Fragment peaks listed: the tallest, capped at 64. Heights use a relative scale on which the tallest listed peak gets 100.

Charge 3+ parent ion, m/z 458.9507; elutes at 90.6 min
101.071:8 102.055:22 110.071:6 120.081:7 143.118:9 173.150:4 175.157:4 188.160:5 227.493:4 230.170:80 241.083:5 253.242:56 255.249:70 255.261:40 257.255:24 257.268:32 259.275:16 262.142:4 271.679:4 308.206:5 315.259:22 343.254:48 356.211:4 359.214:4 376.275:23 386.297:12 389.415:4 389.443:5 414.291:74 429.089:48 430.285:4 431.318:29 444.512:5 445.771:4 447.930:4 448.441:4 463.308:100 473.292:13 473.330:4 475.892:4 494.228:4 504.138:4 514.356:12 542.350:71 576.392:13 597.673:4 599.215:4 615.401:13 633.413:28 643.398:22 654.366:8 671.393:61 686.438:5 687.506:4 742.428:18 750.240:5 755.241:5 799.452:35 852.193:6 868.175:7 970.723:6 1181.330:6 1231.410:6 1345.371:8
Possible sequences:
1. (tmt)-LAQEAGLSK(tmt)	99%
Theoretical neutral mass: 1373.8284 Da
Precursor mass error: +1.4 ppm
Explained intensity: 58%
Backbone bonds with an ion: 8 of 8
Taxon: Cyprinodon variegatus
Neutral mass: 1373.830 Da
Peak annotations: 101.071 -> imm. Q; 102.055 -> imm. E; 230.170 -> cleaved tag; 308.206 -> y4-H2O^2; 315.259 -> a1; 343.254 -> b1; 376.275 -> y1; 386.297 -> a2; 414.291 -> b2; 463.308 -> y2; 514.356 -> a3; 542.350 -> b3; 576.392 -> y3; 615.401 -> y4-H2O; 633.413 -> y4; 643.398 -> a4; 654.366 -> b4-NH3; 671.393 -> b4; 686.438 -> y5-H2O; 742.428 -> b5; 799.452 -> b6

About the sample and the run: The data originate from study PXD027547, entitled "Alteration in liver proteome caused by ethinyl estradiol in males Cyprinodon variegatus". This one is from Cyprinodon variegatus. The digest was prepared with trypsin. Data were collected on LTQ Orbitrap Elite.